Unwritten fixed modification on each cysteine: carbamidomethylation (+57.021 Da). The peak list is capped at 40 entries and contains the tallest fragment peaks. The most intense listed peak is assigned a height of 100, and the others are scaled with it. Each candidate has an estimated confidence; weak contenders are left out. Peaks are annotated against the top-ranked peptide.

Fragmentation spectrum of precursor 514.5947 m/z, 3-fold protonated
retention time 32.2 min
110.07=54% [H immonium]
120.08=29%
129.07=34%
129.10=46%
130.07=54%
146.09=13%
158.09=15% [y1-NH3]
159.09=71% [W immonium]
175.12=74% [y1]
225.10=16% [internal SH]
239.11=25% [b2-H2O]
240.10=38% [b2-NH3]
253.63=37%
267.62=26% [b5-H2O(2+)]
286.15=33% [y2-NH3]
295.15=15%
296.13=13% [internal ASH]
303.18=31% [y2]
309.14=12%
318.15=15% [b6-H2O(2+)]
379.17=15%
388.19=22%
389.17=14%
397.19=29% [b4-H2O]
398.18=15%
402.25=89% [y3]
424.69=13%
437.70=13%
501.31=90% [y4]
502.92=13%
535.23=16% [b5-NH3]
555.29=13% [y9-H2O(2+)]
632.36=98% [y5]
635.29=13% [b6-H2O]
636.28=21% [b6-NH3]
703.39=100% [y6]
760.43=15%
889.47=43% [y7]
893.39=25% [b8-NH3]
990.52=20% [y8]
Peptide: QQASHTWAMVVQR (99%)
Mods: none
Chemical formula: C66H104N22O19S
Calculated mass: 1540.7569 Da
Mass error: +3.5 ppm
Share of listed intensity explained: 73%
Backbone bonds with an ion: 8 of 12
Precursor neutral mass: 1540.762 Da
Order not shown by the fragments: Q1-H5

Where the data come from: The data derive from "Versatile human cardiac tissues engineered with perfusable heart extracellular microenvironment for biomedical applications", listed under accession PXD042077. Organism: Sus scrofa domesticus. Recorded for this sample: material: decellularized heart extracellular matrix hydrogel. Digested with trypsin. The peptide ions were fragmented by HCD; the mass spectrometer was Q Exactive HF.